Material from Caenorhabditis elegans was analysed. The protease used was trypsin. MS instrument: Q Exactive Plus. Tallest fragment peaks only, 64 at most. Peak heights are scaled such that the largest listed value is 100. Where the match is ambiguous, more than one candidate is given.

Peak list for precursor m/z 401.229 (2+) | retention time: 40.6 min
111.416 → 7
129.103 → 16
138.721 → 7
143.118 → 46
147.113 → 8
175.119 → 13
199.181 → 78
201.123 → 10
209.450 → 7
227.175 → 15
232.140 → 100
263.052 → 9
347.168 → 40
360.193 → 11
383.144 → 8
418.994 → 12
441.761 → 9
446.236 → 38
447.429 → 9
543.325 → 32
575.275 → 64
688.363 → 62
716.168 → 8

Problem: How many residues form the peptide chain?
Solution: Residues: 7.

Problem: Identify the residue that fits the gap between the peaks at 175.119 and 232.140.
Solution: Gap 57.021: glycine (G), residue mass 57.021.

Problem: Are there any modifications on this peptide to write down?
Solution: Yes, this peptide carries deamidation on N5.

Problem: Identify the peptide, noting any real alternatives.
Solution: ILEVN(deam)GR
Assignment confidence: confident
Other possibilities: none in contention

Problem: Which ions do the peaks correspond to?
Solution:
232.140,y2
199.181,a2
575.275,y5
688.363,y6
347.168,y3
446.236,y4
227.175,b2
175.119,y1

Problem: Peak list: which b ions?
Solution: b2.

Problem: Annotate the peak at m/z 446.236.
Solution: The identity of the m/z 446.236 peak is y4: the last 4 residues (VNGR), charge 1+.

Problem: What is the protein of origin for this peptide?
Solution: Tight junction protein ZO-1 (zoo-1, Q8I103), residues 369 to 375.

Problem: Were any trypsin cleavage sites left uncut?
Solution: No missed cleavages.